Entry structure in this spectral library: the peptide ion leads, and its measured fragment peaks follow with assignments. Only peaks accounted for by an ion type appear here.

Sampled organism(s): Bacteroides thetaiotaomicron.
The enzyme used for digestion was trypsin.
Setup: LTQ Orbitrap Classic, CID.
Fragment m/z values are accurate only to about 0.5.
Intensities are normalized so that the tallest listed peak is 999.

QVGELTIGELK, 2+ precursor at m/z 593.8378
260.27 24 y2
397.29 20 b4-17
446.35 66 y4
559.39 44 y5
584.90 999 p-18^2+
660.44 98 y6
773.53 104 y7
959.58 68 y9
Est. probability: 99%

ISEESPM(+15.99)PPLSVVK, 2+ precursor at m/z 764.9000
246.33 19 y2
312.28 23 b3-18
328.24 22 y3-17
345.36 21 y3
432.38 65 y4
433.26 19 y4 isotope
441.31 32 b4-18
459.30 66 b4
492.35 111 y9^2+
528.19 127 b5-18
535.87 65 y10^2+
546.33 91 b5
600.48 22 y11^2+
642.48 35 y6
656.00 81 y12-18^2+
664.81 56 y12^2+
708.49 89 y13^2+
721.43 21 y7-18
739.53 701 y7
740.60 73 y7 isotope
756.00 447 p-18^2+
772.30 112 b7-18
790.33 215 b7
791.39 21 b7 isotope
886.44 48 y8
965.57 19 y9-18
983.55 999 y9
1070.61 374 y10
1071.56 55 y10 isotope
1097.53 92 b10
1184.45 21 b11
1199.58 75 y11
1265.56 24 b12-18
1283.58 82 b12
1364.65 37 b13-18
1382.61 150 b13
1383.65 23 b13 isotope
Est. probability: 99%

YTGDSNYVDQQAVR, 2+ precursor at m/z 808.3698
274.31 80 y2
345.30 132 y3
437.21 82 b4
455.32 37 y4-18
473.38 185 y4
583.38 46 y5-18
584.44 86 y5-17
585.29 42 y5-17 isotope
601.43 546 y5
602.50 72 y5 isotope
620.31 53 b6-18
621.23 87 b6-17
638.26 66 b6
676.35 150 y12^2+
699.49 51 y6-17
716.46 999 y6
717.45 133 y6 isotope
726.87 78 y13^2+
783.48 203 b7-18
798.58 38 y7-17
799.63 574 p-18^2+
815.55 68 y7
882.43 171 b8-18
900.37 204 b8
978.58 368 y8
979.57 97 y8 isotope
997.43 79 b9-18
1015.39 208 b9
1016.48 64 b9 isotope
1092.61 244 y9
1093.77 59 y9 isotope
1179.66 281 y10
1180.61 67 y10 isotope
1254.52 53 b11-17
1271.47 77 b11
1294.77 45 y11
1324.56 41 b12-18
1351.72 159 y12
1352.74 42 y12 isotope
Est. probability: 99%

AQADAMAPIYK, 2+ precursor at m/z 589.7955
183.12 75 b2-17
200.12 171 b2
271.25 118 b3
310.22 94 y2
369.27 43 b4-17
386.23 109 b4
439.25 48 b5-18
457.24 188 b5
520.38 593 y4
554.38 64 y10^2+
571.22 171 b6-17
581.16 380 p-18^2+
642.27 42 b7-17
659.26 346 b7
722.43 452 y6
723.43 36 y6 isotope
793.47 241 y7
869.43 57 b9
908.44 446 y8
979.46 999 y9
980.57 80 y9 isotope
1032.49 111 b10
Est. probability: 99%

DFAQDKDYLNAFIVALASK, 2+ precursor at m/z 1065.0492
489.35 77 y5
588.45 72 y6
705.53 59 b6
714.99 106 b12^2+
771.51 112 b13^2+
777.02 91 y14^2+
802.40 47 b7-18
820.58 174 b7
821.42 88 b7 isotope
834.60 119 y15^2+
848.53 105 y8
856.57 85 b15^2+
898.61 71 y16^2+
919.59 61 y9
934.16 64 y17^2+
983.49 109 b8
984.30 40 b8 isotope
1007.88 999 y18^2+
1033.81 204 y10
1034.77 74 y10 isotope
1056.04 148 p-18^2+
1146.66 143 y11
1147.65 81 y11 isotope
1210.56 43 b10
1264.67 40 b11-17
1310.01 140 y12
1310.89 65 y12 isotope
1424.72 223 y13
1425.84 147 y13 isotope
1552.81 100 y14
1553.86 62 y14 isotope
1640.65 60 b14
1641.72 51 b14 isotope
1711.88 44 b15
1712.84 54 b15 isotope
Est. probability: 99%